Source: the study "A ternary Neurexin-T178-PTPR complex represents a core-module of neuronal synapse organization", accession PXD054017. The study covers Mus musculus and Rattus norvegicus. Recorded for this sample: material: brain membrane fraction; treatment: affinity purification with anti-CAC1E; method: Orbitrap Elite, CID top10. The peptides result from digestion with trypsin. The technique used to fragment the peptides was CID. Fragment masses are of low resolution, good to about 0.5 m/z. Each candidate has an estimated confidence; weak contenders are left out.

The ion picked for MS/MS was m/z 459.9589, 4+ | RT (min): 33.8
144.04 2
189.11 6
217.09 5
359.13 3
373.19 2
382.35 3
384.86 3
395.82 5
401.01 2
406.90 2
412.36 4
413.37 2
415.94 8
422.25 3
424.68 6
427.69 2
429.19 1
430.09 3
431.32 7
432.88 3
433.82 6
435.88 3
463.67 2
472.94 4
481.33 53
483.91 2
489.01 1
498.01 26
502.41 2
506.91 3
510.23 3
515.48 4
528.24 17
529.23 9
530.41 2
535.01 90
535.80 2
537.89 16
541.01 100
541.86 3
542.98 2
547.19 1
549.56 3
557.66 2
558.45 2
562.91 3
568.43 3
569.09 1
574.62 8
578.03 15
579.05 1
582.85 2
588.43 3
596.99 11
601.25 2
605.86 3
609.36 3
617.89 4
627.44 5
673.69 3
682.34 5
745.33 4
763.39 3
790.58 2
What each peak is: y4 (528.24) | y5 +V (627.44) | y8^2 +GNY (481.33) | y9^2 +I (537.89) | y10^2 +C(cam) (617.89) | y11^2 +E (682.34) | y12^3 +K (498.01) | y13^3 +E (541.01) | y14^3 +T (574.62) | b2 +DT (217.09) | b6 (763.39) | b10^2 (605.86) | y4-H2O (510.23) | y13-H2O^3 (535.01) | b6-H2O (745.33) | b10-H2O^2 (596.99) | a2 (189.11)
Call: DTEKEC(cam)IGNYVDHEK (firm)
Mass error: +3.8 ppm
Intensity explained: 71%
Backbone bonds with an ion: 9 of 14
Observed mass: 1835.806 Da